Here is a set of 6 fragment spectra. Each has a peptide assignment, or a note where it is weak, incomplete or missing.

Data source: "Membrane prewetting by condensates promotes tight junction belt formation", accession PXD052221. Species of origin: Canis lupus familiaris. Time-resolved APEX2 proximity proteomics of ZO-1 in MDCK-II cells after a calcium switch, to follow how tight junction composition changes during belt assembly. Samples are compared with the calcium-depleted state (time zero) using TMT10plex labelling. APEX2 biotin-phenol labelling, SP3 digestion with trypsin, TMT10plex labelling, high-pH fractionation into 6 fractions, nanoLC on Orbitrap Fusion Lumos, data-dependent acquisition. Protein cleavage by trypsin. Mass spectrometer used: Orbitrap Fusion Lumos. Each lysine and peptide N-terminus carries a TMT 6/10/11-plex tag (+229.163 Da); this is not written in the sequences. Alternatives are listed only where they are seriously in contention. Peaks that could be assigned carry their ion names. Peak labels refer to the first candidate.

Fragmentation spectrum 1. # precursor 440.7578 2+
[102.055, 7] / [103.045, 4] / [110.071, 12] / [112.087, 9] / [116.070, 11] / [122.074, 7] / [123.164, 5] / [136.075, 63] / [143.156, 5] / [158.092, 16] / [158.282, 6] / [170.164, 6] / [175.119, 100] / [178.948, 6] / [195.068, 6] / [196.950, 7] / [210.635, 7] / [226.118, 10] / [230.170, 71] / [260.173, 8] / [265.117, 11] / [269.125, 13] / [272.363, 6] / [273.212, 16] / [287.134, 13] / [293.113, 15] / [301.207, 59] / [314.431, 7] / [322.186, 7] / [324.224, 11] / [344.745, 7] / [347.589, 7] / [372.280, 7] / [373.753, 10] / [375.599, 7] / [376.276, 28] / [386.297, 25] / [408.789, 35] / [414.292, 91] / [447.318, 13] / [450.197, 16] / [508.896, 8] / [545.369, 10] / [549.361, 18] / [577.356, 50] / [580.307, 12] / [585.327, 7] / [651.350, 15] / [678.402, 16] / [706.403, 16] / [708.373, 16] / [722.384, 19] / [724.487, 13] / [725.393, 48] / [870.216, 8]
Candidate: unassigned

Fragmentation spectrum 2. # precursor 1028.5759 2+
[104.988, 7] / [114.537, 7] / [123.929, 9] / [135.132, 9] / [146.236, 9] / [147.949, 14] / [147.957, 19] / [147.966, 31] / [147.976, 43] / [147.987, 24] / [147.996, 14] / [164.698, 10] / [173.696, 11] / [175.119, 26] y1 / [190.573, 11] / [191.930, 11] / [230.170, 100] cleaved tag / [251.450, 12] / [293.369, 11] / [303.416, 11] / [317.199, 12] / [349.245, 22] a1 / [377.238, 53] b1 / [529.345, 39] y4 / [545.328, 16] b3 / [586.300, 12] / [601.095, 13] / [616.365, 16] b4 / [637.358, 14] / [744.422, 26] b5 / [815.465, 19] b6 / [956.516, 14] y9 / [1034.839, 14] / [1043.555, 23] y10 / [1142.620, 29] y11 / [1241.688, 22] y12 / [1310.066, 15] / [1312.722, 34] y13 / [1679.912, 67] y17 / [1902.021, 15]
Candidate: FPAAQAVVSPASGDLQLR
Chance of being right: 0.99
Formula: C89[13C]4H151N24[15N]O27
Error: +2.8 ppm

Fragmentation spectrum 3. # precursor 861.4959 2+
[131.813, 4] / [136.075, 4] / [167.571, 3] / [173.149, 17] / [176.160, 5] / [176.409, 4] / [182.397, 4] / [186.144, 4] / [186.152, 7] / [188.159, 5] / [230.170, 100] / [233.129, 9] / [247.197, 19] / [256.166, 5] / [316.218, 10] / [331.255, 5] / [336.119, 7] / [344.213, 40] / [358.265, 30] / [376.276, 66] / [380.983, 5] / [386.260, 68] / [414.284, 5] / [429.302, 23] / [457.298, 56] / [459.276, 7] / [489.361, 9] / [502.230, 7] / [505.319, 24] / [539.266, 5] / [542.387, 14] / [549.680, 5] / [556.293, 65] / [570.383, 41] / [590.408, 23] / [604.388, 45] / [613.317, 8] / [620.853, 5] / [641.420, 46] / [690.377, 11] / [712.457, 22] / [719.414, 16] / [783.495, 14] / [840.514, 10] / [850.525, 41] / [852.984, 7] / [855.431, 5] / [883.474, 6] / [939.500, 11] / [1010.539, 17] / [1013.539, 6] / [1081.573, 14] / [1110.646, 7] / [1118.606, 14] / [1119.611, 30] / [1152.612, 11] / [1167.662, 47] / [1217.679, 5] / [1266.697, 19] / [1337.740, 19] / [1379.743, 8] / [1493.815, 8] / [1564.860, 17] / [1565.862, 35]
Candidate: no confident match

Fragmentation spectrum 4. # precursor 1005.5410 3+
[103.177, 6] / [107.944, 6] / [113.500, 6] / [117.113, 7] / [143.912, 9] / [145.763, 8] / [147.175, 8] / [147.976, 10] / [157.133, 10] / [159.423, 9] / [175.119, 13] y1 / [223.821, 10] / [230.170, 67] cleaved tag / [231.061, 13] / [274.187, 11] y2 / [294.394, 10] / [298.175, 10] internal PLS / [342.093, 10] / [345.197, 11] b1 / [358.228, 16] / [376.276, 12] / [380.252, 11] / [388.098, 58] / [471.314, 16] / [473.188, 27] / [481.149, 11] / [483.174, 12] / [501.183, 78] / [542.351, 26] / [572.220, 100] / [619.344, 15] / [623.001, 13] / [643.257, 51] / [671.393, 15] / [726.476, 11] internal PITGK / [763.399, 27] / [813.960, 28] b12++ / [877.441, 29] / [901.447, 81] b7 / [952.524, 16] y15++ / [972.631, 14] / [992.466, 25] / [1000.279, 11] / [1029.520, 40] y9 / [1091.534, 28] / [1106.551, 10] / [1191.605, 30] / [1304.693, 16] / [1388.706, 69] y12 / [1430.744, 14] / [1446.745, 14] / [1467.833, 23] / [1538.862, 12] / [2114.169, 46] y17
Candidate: DSGPLSDPITGKPYVPLSEAEEVR
Chance of being right: 0.90
Formula: C128[13C]8H218N30[15N]2O44
Error: -0.1 ppm

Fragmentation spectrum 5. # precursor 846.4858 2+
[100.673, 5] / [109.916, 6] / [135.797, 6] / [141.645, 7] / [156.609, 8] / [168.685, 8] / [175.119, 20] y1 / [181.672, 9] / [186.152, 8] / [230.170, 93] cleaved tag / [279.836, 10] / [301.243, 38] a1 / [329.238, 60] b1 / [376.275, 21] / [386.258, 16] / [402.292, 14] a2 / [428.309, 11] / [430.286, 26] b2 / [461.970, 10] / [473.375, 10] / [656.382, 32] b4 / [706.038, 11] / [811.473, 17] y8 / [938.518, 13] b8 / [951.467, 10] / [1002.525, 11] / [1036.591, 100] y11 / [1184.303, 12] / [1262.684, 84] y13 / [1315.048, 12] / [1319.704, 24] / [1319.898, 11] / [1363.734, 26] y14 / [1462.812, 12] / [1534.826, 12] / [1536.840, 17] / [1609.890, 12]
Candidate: VTPEPGAGPAQGLLR
Chance of being right: 0.90
Formula: C72[13C]4H127N20[15N]O22
Error: +0.1 ppm

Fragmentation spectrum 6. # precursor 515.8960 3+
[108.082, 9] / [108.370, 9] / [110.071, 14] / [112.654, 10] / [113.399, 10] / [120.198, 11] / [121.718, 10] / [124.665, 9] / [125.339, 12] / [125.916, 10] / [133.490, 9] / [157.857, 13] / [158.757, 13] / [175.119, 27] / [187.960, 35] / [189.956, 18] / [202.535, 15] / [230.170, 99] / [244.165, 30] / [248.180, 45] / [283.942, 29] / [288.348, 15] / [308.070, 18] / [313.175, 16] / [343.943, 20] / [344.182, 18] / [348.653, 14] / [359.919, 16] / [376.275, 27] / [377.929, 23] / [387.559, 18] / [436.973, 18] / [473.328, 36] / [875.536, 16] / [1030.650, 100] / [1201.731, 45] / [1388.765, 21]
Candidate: unidentified